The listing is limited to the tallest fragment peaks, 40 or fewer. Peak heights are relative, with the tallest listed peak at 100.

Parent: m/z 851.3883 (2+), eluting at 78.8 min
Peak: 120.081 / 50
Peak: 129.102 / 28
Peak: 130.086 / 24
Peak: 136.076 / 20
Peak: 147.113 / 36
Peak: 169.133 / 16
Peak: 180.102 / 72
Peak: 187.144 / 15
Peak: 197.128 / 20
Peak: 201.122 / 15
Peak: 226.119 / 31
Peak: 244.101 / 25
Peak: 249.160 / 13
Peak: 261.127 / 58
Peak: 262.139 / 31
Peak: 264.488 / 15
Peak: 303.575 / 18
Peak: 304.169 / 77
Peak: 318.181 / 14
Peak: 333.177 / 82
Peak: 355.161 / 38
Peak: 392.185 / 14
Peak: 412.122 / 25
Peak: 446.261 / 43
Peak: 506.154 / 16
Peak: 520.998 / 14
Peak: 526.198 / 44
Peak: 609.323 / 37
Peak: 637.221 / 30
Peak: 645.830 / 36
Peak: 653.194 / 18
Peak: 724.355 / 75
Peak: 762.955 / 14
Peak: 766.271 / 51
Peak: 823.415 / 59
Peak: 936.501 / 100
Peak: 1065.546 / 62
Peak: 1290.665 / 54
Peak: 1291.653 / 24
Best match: LM[Oxidation]C[Trioxidation]PQEIVDYIADK (0.90)
Modified residues: oxidation on M2 and trioxidation on C3; Precursor mass error: -1.0 ppm; Cleavages seen: 11 of 13; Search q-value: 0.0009; From protein: Acyl carrier protein, mitochondrial (NDUFAB1, P52505); Measured neutral mass: 1700.762 Da; Order not fixed by the main ion series: L1-M2, P4-Q5
Fragment assignments: 936.501 -> y(8)+, 333.177 -> y(3)+, 724.355 -> y(6)+, 1065.546 -> y(9)+, 823.415 -> y(7)+, 261.127 -> b(2)+, 1290.665 -> y(11)+, 766.271 -> b(6)+, 446.261 -> y(4)+, 355.161 -> internal PQE, 609.323 -> y(5)+, 147.113 -> y(1)+, 645.830 -> y(11)++, 226.119 -> internal PQ, 262.139 -> y(2)+, 637.221 -> b(5)+, 129.102 -> y(1)-H2O+, 412.122 -> b(3)+, 130.086 -> y(1)-NH3+, 136.076 -> imm Y, 197.128 -> b(2)-CH4SO+, 506.154 -> internal C[Trioxidation]PQE

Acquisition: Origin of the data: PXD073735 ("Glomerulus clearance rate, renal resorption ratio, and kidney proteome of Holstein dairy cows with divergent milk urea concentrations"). Derived from Bos taurus. Kidney cortex and medulla powder was lysed, separated by SDS-PAGE, and each lane cut into 10 slices for in-gel trypsin digestion. Peptides were run on EASY-nLC 1200 C18 nanoLC with a Q Exactive HF Orbitrap; slice data merged per animal. The sample: strain: German Holstein; material: kidney cortex and medulla; medium: total mixed ration, 15% crude protein. Protease used: trypsin. Instrument: Q Exactive HF.